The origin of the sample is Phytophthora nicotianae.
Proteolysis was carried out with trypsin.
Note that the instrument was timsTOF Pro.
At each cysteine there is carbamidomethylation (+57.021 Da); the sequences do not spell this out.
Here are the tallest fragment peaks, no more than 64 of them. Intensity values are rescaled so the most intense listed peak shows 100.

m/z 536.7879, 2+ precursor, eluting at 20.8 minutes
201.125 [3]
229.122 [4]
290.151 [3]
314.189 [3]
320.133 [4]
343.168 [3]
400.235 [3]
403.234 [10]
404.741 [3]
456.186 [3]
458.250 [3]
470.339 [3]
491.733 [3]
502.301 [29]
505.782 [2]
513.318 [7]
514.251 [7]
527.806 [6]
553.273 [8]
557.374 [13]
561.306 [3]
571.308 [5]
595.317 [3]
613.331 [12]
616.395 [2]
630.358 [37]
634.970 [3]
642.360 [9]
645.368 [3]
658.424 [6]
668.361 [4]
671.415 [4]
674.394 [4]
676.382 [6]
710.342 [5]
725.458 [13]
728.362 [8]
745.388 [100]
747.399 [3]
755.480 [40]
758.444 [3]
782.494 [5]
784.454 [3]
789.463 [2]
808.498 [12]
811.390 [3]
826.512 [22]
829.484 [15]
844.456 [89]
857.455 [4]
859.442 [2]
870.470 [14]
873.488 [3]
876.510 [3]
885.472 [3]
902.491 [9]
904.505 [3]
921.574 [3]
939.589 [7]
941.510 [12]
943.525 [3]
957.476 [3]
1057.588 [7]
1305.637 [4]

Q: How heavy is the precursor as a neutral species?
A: Neutral mass = 2 × (m/z − 1.00728) = 1071.561 Da.

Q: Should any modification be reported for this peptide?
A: Negative.

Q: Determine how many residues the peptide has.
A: It has 9 residues.

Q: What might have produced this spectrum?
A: EVVDQVLDR, probability 99%

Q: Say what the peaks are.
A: y6 at 745.39, y7 at 844.46, y5 at 630.36, y4 at 502.30, y5-NH3 at 613.33, y3 at 403.23, b5-H2O at 553.27, y6-NH3 at 728.36, b2 at 229.12, y8 at 943.53, y2 at 290.15, a2 at 201.13

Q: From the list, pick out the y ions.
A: y2, y3, y4, y5, y6, y7 and y8.

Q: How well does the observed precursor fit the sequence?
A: By calculation the m/z is 536.7853, which means an error of +4.9 ppm.

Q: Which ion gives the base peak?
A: You are looking at y6 at m/z 745.388, which corresponds to the last 6 residues (DQVLDR), charge 1+.